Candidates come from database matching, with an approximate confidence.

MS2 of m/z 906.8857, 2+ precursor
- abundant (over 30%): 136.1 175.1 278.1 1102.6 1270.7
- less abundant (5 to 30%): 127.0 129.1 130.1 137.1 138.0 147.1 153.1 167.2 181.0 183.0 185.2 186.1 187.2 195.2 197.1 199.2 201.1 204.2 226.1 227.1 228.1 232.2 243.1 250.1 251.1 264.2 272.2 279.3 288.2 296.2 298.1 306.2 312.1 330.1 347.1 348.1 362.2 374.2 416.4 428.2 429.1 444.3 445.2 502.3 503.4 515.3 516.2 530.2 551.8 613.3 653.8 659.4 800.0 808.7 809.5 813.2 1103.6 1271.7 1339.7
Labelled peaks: 1102.6 (y9), 278.1 (b3-H3PO4), 175.1 (y1), 1270.7 (y11), 1103.6 (y9 M+1), 551.8 (y9 2+), 1271.7 (y11 M+1), 181.0 (b2-H3PO4), 613.3 (b6-H3PO4), 1339.7 (y12-H3PO4), 288.2 (y2), 445.2 (b4-H3PO4), 416.4 (y3)
Likeliest peptide: T(ph)PPS(ph)PAPPSFEEQLR - firm
Modifications: phosphorylation on T1 and phosphorylation on S4
Molecular formula: C74H115N19O30P2
Monoisotopic mass: 1811.7532 Da
Precursor error: +2.0 ppm
Intensity explained: 30%
Backbone bonds with an ion: 5 of 14
Source protein: Ankyrin repeat domain-containing protein 13D (Ankrd13d, Q6PD24)
Position in protein: 556-570
Organism: Mus musculus
Observed mass: 1811.757 Da
Order not fixed by the main ion series: T1-S4, P5-A6, P7-E12

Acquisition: The sample comes from Mus musculus. Data were collected on Orbitrap Fusion Lumos. Expect fragment mass errors of up to 0.5 m/z.